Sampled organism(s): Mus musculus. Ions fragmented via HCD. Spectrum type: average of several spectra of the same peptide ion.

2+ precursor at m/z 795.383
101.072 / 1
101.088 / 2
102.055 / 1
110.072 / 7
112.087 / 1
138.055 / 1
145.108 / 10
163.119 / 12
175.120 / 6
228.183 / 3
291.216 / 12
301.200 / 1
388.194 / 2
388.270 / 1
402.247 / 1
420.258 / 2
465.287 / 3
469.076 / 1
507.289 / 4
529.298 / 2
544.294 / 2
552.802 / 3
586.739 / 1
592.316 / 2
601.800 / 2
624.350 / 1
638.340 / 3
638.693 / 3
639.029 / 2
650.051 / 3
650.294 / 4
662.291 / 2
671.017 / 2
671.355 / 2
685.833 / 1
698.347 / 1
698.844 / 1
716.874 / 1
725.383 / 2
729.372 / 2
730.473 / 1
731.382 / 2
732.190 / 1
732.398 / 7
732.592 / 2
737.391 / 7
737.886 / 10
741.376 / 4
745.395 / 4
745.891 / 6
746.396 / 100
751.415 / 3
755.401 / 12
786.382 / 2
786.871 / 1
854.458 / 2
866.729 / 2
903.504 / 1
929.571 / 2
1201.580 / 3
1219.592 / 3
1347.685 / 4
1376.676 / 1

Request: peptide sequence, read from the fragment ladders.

For precursor m/z 795.383 and charge 2+: neutral mass 1588.751 Da.

The y-ion series, read from the C-terminus, with a start of 19.018 (water plus a proton):
y1 291.216: +272.198 = K(+144.10)
y2 420.258: +129.042 = E
y3 507.289: +87.031 = S
y4 638.340: +131.051 = M
y5 751.415: +113.075 = L/I
From the end of the y ladder to the whole peptide (MH+): 838.34 = a stretch that the mass alone does not identify

b ladder as read from the N-terminus, with a proton (1.007) as the base:
b2 388.194: +387.187 = perhaps D + Q, or E + N, or G + W, after taking off the terminal +144.10 (order unknown)
b3 544.294: +156.100 = R

Across the two ladders, b 544.294 to the complement of y 751.415: 295.06 = a stretch that the mass alone does not identify

What the steps support is (387.187 Da)R(295.06 Da)LMSEK(+144.10); they leave the rest open. L stands for leucine or isoleucine, which have the same mass.

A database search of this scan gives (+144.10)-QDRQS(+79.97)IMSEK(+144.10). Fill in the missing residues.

- (+144.10)-QD: calculated 387.188, observed 387.187
- QS(+79.97): calculated 295.057, observed 295.06
The peptide's calculated mass is 1588.752 Da.

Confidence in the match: 0.99
Annotated peaks: 101.07 = Q immonium | 102.06 = E immonium | 112.09 = R-17 immonium | 145.11 = tag ion | 291.22 = y1 | 388.19 = b2 | 402.25 = y2-18 | 420.26 = y2 | 507.29 = y3 | 544.29 = b3 | 552.80 = y8-98^2+ | 601.80 = y8^2+ | 638.34 = y4 | 650.29 = b9^2+ | 741.38 = b5-98 | 746.40 = precursor-98^2+ | 751.42 = y5 | 786.38 = precursor-18^2+ | 786.87 = precursor-17^2+ | 854.46 = b6-98 | 1201.58 = b9-98